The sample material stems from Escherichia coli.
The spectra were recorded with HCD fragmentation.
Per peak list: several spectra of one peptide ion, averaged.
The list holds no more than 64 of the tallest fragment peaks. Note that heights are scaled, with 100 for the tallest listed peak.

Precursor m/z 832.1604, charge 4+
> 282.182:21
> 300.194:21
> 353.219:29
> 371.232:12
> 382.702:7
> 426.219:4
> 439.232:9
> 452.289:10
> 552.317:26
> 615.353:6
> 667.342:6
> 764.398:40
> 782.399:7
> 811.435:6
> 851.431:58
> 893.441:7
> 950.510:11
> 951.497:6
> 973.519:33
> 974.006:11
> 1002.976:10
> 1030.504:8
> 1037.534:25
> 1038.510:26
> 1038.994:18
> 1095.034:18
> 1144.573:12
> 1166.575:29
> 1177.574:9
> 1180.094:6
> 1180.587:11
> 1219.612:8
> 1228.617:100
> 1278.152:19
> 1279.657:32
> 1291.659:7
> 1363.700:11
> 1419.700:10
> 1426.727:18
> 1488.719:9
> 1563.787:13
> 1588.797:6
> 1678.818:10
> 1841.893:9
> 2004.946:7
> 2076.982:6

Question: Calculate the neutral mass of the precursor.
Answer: 3324.612 Da, i.e. (m/z − 1.00728) × 4.

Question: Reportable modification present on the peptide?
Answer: The answer is yes: carbamidomethylation on C6.

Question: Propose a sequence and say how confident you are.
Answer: PTNGAC[Carbamidomethyl]GIVPAVLAYYDHFIESVSPDIYTR, 0.99

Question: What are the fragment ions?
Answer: y3 439.232; y4 552.317; y5 667.342; y6 764.398; y6 2+ 382.702; y7 851.431; y7 2+ 426.219; y9 1037.534; y10 1166.575; y11 1279.657; y12 1426.727; y13 1563.787; y13 2+ 782.399; y14 1678.818; y15 1841.893; y16 2004.946; y16 2+ 1002.976; y18 2+ 1095.034; y19 2+ 1144.573; y20 2+ 1180.094; y21 2+ 1228.617; y22 2+ 1278.152; b11 1038.510; y21-H2O 2+ 1219.612; internal-PAVLA 452.289; internal-PAVLAY 615.353; y20 2+ M+1 1180.587

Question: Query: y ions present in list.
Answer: y3, y4, y5, y6, y7, y9, y10, y11, y12, y13, y14, y15, y16, y18, y19, y20, y21 and y22.

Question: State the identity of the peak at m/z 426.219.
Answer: You are looking at y7 2+ at m/z 426.219, which corresponds to the last 7 residues (SPDIYTR), charge 2+.

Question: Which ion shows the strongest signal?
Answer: You are looking at y21 2+ at m/z 1228.617, which corresponds to the last 21 residues (PAVLAYYDHFIESVSPDIYTR), charge 2+.

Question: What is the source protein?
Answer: L-serine dehydratase 1 (sdaA, P16095), residues 285 to 314.